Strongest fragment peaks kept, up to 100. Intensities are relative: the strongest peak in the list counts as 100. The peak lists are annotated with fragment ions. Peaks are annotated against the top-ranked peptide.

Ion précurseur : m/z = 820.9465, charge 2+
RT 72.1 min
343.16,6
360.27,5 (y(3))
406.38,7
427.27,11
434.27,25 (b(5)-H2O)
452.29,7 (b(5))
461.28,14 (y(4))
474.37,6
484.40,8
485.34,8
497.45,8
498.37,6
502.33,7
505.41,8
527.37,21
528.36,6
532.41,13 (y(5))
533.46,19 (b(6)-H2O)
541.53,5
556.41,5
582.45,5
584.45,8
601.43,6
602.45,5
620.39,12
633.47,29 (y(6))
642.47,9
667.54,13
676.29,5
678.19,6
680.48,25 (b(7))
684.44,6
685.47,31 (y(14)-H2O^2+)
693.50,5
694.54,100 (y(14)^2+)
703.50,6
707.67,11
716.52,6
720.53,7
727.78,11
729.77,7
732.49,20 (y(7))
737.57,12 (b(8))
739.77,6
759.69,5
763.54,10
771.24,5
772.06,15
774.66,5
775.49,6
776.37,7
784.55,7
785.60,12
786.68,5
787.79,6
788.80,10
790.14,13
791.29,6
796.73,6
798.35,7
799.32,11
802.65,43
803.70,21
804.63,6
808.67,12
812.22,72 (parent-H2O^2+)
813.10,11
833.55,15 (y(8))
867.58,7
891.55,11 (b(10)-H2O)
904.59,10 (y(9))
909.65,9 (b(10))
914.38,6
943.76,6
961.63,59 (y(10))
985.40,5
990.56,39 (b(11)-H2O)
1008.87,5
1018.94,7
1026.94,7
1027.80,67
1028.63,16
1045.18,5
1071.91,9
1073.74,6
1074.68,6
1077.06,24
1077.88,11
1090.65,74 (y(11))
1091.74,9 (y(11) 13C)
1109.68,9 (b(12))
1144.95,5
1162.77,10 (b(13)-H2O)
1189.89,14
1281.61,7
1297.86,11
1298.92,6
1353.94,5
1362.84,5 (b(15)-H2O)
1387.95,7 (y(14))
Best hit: [Delta:H(2)C(2)]-VGAPTVEGATVTATVNK
Reliability: 75%
Not ruled out: something else, 25%

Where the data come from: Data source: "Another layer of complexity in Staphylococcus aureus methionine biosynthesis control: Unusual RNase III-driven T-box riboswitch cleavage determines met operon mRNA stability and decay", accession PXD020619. Source organism: Staphylococcus aureus subsp. aureus str. Newman. Enzyme: trypsin. Note that fragmentation was by CID. Fragment m/z values are accurate only to about 0.5.